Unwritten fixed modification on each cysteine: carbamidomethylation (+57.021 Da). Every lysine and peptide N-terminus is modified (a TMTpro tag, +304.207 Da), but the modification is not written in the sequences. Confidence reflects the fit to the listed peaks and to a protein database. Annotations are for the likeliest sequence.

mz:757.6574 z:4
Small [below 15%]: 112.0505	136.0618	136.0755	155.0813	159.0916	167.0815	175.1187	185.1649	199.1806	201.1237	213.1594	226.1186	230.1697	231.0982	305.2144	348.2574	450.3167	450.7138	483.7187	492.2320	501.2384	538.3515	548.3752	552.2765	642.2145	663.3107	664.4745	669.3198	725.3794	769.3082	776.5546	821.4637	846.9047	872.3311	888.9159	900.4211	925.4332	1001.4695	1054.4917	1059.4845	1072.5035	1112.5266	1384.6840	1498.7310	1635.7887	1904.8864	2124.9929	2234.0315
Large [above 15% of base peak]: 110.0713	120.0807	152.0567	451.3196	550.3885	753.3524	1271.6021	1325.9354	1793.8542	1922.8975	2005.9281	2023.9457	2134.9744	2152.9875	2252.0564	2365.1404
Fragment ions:
imm. H 110.0713
imm. F 120.0807
internal-VL-CO 185.1649
internal-VL 213.1594
internal-TE 231.0982
cleaved tag 305.2144
y1 451.3196
y2 550.3885
b2 552.2765
b4 753.3524
y4 776.5546
b13²⁺ 846.9047
b14-NH3²⁺ 888.9159
b5 900.4211
b6 1001.4695
b7-H2O 1054.4917
b7 1072.5035
b9 1271.6021
b10 1384.6840
b11 1498.7310
b12 1635.7887
b14 1793.8542
b15-H2O 1904.8864
b15 1922.8975
b16-H2O 2005.9281
b16 2023.9457
a17 2124.9929
b17-H2O 2134.9744
b17 2152.9875
b18-H2O 2234.0315
b18 2252.0564
b19 2365.1404
Likeliest peptide: SCSNFTAQALNHGTETEVLLVK (confidence 0.99)
Chemical formula: C119[13C]14H217N31[15N]4O42S
Precursor error: +0.4 ppm
Bonds covered: 18 of 21
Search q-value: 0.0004
Order not fixed by the main ion series: S1-C2, S3-N4, Q8-A9

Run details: The sample is from Rattus norvegicus. Protein digestion was performed with trypsin. MS instrument: Q Exactive HF.